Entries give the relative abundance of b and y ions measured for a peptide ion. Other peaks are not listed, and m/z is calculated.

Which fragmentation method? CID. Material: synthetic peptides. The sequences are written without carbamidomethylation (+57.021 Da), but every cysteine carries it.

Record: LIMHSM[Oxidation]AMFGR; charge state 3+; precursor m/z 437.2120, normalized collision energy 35
(227.175,6) [b2]
(365.175,2) [b6 2+]
(379.209,8) [y3]
(400.693,3) [b7 2+]
(408.181,1) [y7 2+]
(466.214,2) [b8 2+]
(476.710,2) [y8 2+]
(510.249,4) [y4]
(542.230,100) [y9 2+]
(581.286,2) [y5]
(598.772,8) [y10 2+]
(800.379,2) [b7]
(815.354,2) [y7]

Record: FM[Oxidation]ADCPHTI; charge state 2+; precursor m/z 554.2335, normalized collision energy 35
(233.150,3) [y2]
(295.111,31) [b2]
(366.148,10) [b3]
(370.208,6) [y3]
(438.162,6) [b7 2+]
(467.261,18) [y4]
(481.175,30) [b4]
(488.686,23) [b8 2+]
(627.292,20) [y5]
(641.206,10) [b5]
(742.319,19) [y6]
(813.356,100) [y7]
(875.317,5) [b7]
(960.391,2) [y8]

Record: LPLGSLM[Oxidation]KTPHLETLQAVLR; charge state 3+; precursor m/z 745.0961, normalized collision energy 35
(288.203,6) [y2]
(324.228,6) [b3]
(381.250,6) [b4]
(387.271,6) [y3]
(458.309,12) [y4]
(465.274,3) [y8 2+]
(468.282,6) [b5]
(527.802,3) [b10 2+]
(581.366,9) [b6]
(586.367,27) [y5]
(590.346,21) [y10 2+]
(596.331,30) [b11 2+]
(638.872,64) [y11 2+]
(652.873,45) [b12 2+]
(689.396,24) [y12 2+]
(699.451,21) [y6]
(717.395,73) [b13 2+]
(728.401,18) [b7]
(753.444,6) [y13 2+]
(767.919,18) [b14 2+]
(800.499,36) [y7]
(824.461,15) [b15 2+]
(826.961,24) [y14 2+]
(856.496,24) [b8]
(883.503,30) [y15 2+]
(888.490,18) [b16 2+]
(924.008,12) [b17 2+]
(927.019,27) [y16 2+]
(929.541,82) [y8]
(955.530,100) [y17 2+]
(957.544,18) [b9]
(973.543,18) [b18 2+]
(1012.072,73) [y18 2+]
(1030.085,15) [b19 2+]
(1042.625,45) [y9]
(1060.598,24) [y19 2+]
(1179.684,3) [y10]
(1191.655,6) [b11]
(1276.737,21) [y11]
(1377.785,6) [y12]

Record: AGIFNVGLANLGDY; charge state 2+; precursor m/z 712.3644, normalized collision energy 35
(242.150,4) [b3]
(297.108,4) [y2]
(354.130,5) [y3]
(389.218,9) [b4]
(467.214,22) [y4]
(503.261,21) [b5]
(581.257,84) [y5]
(602.330,60) [b6]
(652.294,72) [y6]
(659.351,11) [b7]
(765.378,4) [y7]
(772.435,67) [b8]
(822.399,100) [y8]
(843.472,51) [b9]
(921.468,30) [y9]
(957.515,23) [b10]
(1035.510,33) [y10]
(1070.599,21) [b11]
(1127.621,7) [b12]
(1182.579,38) [y11]
(1242.648,16) [b13]

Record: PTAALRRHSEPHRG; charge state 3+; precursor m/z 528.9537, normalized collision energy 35
(199.108,6) [b2]
(232.140,1) [y2]
(233.630,1) [y4 2+]
(270.145,2) [b3]
(305.687,2) [b6 2+]
(369.199,5) [y3]
(383.738,16) [b7 2+]
(410.196,19) [y7 2+]
(452.267,11) [b8 2+]
(454.266,5) [b5]
(466.252,88) [y4]
(488.247,16) [y8 2+]
(495.783,2) [b9 2+]
(560.305,100) [b10 2+]
(595.295,6) [y5]
(610.367,7) [b6]
(622.840,4) [y10 2+]
(677.360,22) [b12 2+]
(682.327,15) [y6]
(693.877,11) [y12 2+]
(744.401,5) [y13 2+]
(766.468,11) [b7]
(819.386,21) [y7]

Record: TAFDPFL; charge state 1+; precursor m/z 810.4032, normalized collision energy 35
(279.170,7) [y2]
(376.223,100) [y3]
(435.187,10) [b4]
(491.250,28) [y4]
(532.240,9) [b5]
(638.318,25) [y5]
(679.309,61) [b6]

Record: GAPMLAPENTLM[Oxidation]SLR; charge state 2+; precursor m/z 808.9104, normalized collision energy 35
(357.159,2) [b4]
(375.235,2) [y3]
(470.243,12) [b5]
(522.270,2) [y4]
(538.774,2) [y9 2+]
(541.280,42) [b6]
(574.292,1) [y10 2+]
(630.834,1) [y11 2+]
(635.354,1) [y5]
(736.402,3) [y6]
(744.881,53) [y13 2+]
(767.376,1) [b8]
(850.445,2) [y7]
(979.488,1) [y8]
(1076.541,100) [y9]
(1095.550,1) [b11]
(1147.578,33) [y10]
(1242.586,2) [b12]
(1260.662,6) [y11]
(1442.702,2) [b14]

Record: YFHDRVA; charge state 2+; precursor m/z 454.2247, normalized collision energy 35
(299.159,100) [y5 2+]
(311.139,9) [b2]
(345.224,8) [y3]
(360.167,7) [b5 2+]
(372.693,16) [y6 2+]
(409.701,23) [b6 2+]
(448.198,10) [b3]
(460.251,14) [y4]
(563.225,3) [b4]
(597.310,44) [y5]
(719.326,2) [b5]
(744.379,2) [y6]

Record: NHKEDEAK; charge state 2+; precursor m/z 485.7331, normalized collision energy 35
(218.150,55) [y2]
(252.109,64) [b2]
(347.193,27) [y3]
(428.712,64) [y7 2+]
(462.219,18) [y4]
(591.262,36) [y5]
(624.274,36) [b5]
(719.357,100) [y6]
(753.316,73) [b6]
(824.353,18) [b7]

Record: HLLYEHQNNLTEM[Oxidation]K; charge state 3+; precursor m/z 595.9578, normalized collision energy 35
(251.150,13) [b2]
(294.148,6) [y2]
(319.165,2) [y5 2+]
(364.234,2) [b3]
(397.203,6) [b6 2+]
(423.191,1) [y3]
(461.233,10) [b7 2+]
(497.237,3) [y8 2+]
(518.254,5) [b8 2+]
(524.238,5) [y4]
(527.298,2) [b4]
(565.767,9) [y9 2+]
(575.275,100) [b9 2+]
(630.288,2) [y10 2+]
(631.817,8) [b10 2+]
(637.323,2) [y5]
(656.340,6) [b5]
(682.341,2) [b11 2+]
(711.820,8) [y11 2+]
(746.863,14) [b12 2+]
(751.365,4) [y6]
(768.362,49) [y12 2+]
(793.399,12) [b6]
(820.380,5) [b13 2+]
(824.904,19) [y13 2+]
(865.408,8) [y7]
(993.467,3) [y8]

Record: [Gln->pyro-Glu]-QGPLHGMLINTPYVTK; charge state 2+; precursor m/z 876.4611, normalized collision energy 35
(248.160,1) [y2]
(266.114,1) [b3]
(347.229,5) [y3]
(510.292,2) [y4]
(516.257,32) [b5]
(573.278,25) [b6]
(590.326,2) [y10 2+]
(607.345,34) [y5]
(687.366,23) [y12 2+]
(703.350,3) [b13 2+]
(704.318,29) [b7]
(708.393,13) [y6]
(743.908,3) [y13 2+]
(792.434,5) [y14 2+]
(803.408,6) [b15 2+]
(817.403,41) [b8]
(822.436,34) [y7]
(930.487,42) [b9]
(935.520,28) [y8]
(1044.530,24) [b10]
(1048.604,30) [y9]
(1145.577,29) [b11]
(1179.644,17) [y10]
(1236.666,100) [y11]
(1373.725,6) [y12]
(1405.693,13) [b13]
(1486.809,2) [y13]
(1504.762,19) [b14]
(1605.809,4) [b15]

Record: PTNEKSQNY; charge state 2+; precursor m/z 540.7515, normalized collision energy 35
(182.081,15) [y1]
(199.108,15) [b2]
(296.124,15) [y2]
(313.151,15) [b3]
(393.193,15) [b7 2+]
(424.183,8) [y3]
(441.701,85) [y7 2+]
(442.193,46) [b4]
(450.215,92) [b8 2+]
(492.225,23) [y8 2+]
(511.215,31) [y4]
(570.288,15) [b5]
(639.310,46) [y5]
(768.352,38) [y6]
(785.379,15) [b7]
(882.395,100) [y7]
(983.443,23) [y8]

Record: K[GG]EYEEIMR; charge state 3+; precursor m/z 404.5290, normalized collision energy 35
(175.119,29) [y1]
(186.598,2) [b2 2+]
(210.125,25) [y3 2+]
(268.129,3) [b3 2+]
(274.647,17) [y4 2+]
(306.159,100) [y2]
(332.650,55) [b4 2+]
(339.168,7) [y5 2+]
(372.188,37) [b2]
(397.172,40) [b5 2+]
(419.243,71) [y3]
(420.700,29) [y6 2+]
(453.714,51) [b6 2+]
(485.221,9) [y7 2+]
(519.234,6) [b7 2+]
(535.251,14) [b3]
(548.286,74) [y4]
(664.294,22) [b4]
(677.329,7) [y5]
(793.336,31) [b5]

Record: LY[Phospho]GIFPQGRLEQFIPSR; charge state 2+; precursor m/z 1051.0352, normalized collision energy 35
(357.121,2) [b2]
(359.204,41) [y3]
(414.142,3) [b3]
(472.288,12) [y4]
(527.227,1) [b4]
(601.836,3) [y10 2+]
(619.356,10) [y5]
(665.865,2) [y11 2+]
(674.295,4) [b5]
(714.391,100) [y12 2+]
(747.415,23) [y6]
(787.926,36) [y13 2+]
(815.395,1) [b13 2+]
(844.468,4) [y14 2+]
(872.978,20) [y15 2+]
(876.457,12) [y7]
(899.406,2) [b7]
(956.428,2) [b8]
(989.541,10) [y8]
(994.493,6) [y16 2+]
(1112.529,6) [b9]
(1145.643,2) [y9]
(1202.664,4) [y10]
(1225.613,7) [b10]
(1354.656,18) [b11]
(1427.775,1) [y12]
(1482.714,7) [b12]
(1629.782,8) [b13]
(1742.867,37) [b14]
(1744.949,13) [y15]
(1839.919,1) [b15]